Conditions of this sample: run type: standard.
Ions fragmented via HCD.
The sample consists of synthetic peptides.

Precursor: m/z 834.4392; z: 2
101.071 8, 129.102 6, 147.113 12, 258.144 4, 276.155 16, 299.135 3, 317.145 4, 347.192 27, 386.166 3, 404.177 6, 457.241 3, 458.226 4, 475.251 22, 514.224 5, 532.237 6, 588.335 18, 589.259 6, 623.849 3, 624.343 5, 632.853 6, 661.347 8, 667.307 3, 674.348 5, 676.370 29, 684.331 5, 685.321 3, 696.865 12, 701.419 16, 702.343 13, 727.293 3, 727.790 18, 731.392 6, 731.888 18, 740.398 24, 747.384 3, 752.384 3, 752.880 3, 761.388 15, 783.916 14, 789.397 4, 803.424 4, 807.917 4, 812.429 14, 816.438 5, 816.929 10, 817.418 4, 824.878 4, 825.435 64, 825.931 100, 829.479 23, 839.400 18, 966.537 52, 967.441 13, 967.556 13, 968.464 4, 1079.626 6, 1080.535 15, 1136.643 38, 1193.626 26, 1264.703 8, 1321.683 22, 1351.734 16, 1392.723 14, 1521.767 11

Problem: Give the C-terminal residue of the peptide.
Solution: It is lysine (K).

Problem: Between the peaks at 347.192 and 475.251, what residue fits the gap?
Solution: The step is 128.059; glutamine (Q) has residue mass 128.059 and matches it.

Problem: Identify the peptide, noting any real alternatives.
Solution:
* TSQSQGIHQLLQAEK (confidence 99%)

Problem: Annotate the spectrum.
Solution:
- y1+, 147.113
- y2+, 276.155
- y3+, 347.192
- y4+, 475.251
- y5+, 588.335
- y6+, 701.419
- y7+, 829.479
- y8+, 966.537
- y9+, 1079.626
- y10+, 1136.643
- y11+, 1264.703
- y11++, 632.853
- y12+, 1351.734
- y12++, 676.370
- y13++, 740.398
- y14++, 783.916
- b3+, 317.145
- b4+, 404.177
- b5+, 532.237
- b6+, 589.259
- b7+, 702.343
- b8+, 839.400
- b10+, 1080.535
- b11+, 1193.626
- b12+, 1321.683
- b12++, 661.347
- b13+, 1392.723
- b13++, 696.865
- b14+, 1521.767
- b14++, 761.388
- y1-H2O+, 129.102
- y2-H2O+, 258.144
- y4-H2O+, 457.241
- y4-NH3+, 458.226
- y11-H2O++, 623.849
- y11-NH3++, 624.343
- y13-H2O++, 731.392
- y13-NH3++, 731.888
- b3-H2O+, 299.135
- b4-H2O+, 386.166
- b5-H2O+, 514.224
- b7-H2O+, 684.331
- b7-NH3+, 685.321
- b14-H2O++, 752.384
- b14-NH3++, 752.880
- a7+, 674.348
- precursor-H2O++, 825.435
- precursor-NH3++, 825.931
- Imm-Q, 101.071